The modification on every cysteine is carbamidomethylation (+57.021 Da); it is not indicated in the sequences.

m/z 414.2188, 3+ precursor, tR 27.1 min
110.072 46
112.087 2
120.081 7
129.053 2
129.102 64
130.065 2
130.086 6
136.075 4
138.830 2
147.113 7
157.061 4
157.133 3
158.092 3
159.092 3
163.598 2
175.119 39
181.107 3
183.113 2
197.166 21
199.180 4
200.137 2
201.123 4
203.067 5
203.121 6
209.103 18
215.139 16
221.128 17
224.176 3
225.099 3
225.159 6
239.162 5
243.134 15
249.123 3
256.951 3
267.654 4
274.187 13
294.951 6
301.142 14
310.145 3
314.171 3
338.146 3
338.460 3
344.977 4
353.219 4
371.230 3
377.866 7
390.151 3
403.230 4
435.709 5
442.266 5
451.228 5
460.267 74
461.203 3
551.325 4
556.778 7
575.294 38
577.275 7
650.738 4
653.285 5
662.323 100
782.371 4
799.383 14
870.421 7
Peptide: KLEAHSDWVR
How sure: 0.99
Chemical formula: C55H85N17O16; Cleavages seen: 8 of 9; From protein: Protein SEC13 homolog (SEC13, P55735); Organism: Homo sapiens; Observed mass: 1239.635 Da
Peak identities: [(662.323, "y5"), (460.267, "y3"), (110.072, "immonium H"), (175.119, "y1"), (575.294, "y4"), (209.103, "internal AH"), (215.139, "internal LE-CO"), (243.134, "internal LE"), (799.383, "y6"), (274.187, "y2"), (556.778, "y9^2"), (870.421, "y7"), (225.159, "b2-NH3"), (451.228, "internal LEAH"), (442.266, "b4"), (203.067, "internal SD"), (353.219, "b3-H2O"), (338.146, "internal EAH"), (181.107, "internal AH-CO"), (158.092, "y1-NH3"), (371.230, "b3"), (159.092, "immonium W"), (314.171, "internal LEA"), (225.099, "internal HS"), (224.176, "b2-H2O"), (112.087, "immonium R-NH3")]

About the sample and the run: The sample under study is from Homo sapiens. Fragmentation method: HCD.